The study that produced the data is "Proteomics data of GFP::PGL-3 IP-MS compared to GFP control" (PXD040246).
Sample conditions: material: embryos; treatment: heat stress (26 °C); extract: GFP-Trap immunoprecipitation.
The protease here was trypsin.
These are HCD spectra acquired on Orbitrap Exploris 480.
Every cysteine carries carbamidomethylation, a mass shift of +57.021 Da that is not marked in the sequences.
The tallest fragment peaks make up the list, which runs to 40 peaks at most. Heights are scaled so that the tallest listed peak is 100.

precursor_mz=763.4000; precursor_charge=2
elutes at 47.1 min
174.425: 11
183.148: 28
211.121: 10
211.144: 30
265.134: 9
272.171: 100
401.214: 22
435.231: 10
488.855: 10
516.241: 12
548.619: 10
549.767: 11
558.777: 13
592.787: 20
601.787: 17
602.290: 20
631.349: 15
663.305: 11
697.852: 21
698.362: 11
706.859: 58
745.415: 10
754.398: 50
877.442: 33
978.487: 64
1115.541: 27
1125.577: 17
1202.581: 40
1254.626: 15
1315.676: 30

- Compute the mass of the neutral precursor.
  The calculation (m/z − 1.00728) × 2 returns 1524.785 Da.

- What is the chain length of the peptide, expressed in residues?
  Number of residues: 13.

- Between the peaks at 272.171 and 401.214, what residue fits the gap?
  The distance between the peaks is 129.043, which fits the residue mass of glutamate (E), 129.043.

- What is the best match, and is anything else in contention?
  LPLSHTITFDEPR (high)

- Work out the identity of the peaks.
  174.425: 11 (n/a)
183.148: 28 (a2)
211.121: 10 (n/a)
211.144: 30 (b2)
265.134: 9 (n/a)
272.171: 100 (y2)
401.214: 22 (y3)
435.231: 10 (int(PLSH))
488.855: 10 (n/a)
516.241: 12 (y4)
548.619: 10 (n/a)
549.767: 11 (y9-NH3^2)
558.777: 13 (n/a)
592.787: 20 (y10-H2O^2)
601.787: 17 (y10^2)
602.290: 20 (y10^2 iso1)
631.349: 15 (b6-H2O)
663.305: 11 (y5)
697.852: 21 (y12-H2O^2)
698.362: 11 (y12-NH3^2)
706.859: 58 (y12^2)
745.415: 10 (n/a)
754.398: 50 (prec-H2O^2)
877.442: 33 (y7)
978.487: 64 (y8)
1115.541: 27 (y9)
1125.577: 17 (b10)
1202.581: 40 (y10)
1254.626: 15 (b11)
1315.676: 30 (y11)

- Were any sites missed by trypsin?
  None.

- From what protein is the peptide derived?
  Large ribosomal subunit protein eL13 (rpl-13, P91128), residues 155 to 167.

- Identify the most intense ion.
  m/z 272.171 corresponds to y2, i.e. the last 2 residues (PR), charge 1+.